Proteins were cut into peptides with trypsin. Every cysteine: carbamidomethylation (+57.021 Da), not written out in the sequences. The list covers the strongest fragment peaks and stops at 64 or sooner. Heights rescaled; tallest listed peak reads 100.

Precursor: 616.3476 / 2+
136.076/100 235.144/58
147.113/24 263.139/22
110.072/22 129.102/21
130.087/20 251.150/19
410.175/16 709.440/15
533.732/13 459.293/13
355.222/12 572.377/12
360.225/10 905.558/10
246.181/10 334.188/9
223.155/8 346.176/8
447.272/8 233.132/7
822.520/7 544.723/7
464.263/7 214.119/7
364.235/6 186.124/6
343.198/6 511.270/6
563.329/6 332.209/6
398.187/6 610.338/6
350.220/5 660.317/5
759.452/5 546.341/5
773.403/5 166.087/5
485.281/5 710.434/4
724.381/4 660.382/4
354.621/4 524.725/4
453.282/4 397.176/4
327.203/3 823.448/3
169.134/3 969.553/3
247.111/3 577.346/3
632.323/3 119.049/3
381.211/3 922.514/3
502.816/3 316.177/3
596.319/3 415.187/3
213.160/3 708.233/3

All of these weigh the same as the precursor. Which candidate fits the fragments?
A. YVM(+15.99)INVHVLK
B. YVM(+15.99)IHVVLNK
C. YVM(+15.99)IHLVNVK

Best fit: C

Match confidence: secure
Ion assignments:
y(1) 147.113
y(2) 246.181
y(3) 360.225
y(4) 459.293
y(5) 572.377
y(6) 709.440
y(6)++ 355.222
y(7) 822.520
y(8) 969.553
y(8)++ 485.281
b(2) 263.139
b(3) 410.175
b(5) 660.317
b(6) 773.403
y(1)-H2O 129.102
y(1)-NH3 130.087
y(3)-NH3 343.198
y(8)-CH4SO 905.558
y(8)-CH4SO++ 453.282
b(3)-CH4SO 346.176
b(5)-CH4SO 596.319
b(8)-CH4SO 922.514
a(2) 235.144
a(5) 632.323
int. VN-CO 186.124
int. LV 213.160
int. VN 214.119
int. IH-CO 223.155
int. VM(+15.99) 247.111
int. IH 251.150
int. LVN 327.203
int. HLV 350.220
int. IHL 364.235
int. M(+15.99)IH 398.187
int. HLVN 464.263
int. M(+15.99)IHL 511.270
imm. H 110.072
imm. Y 136.076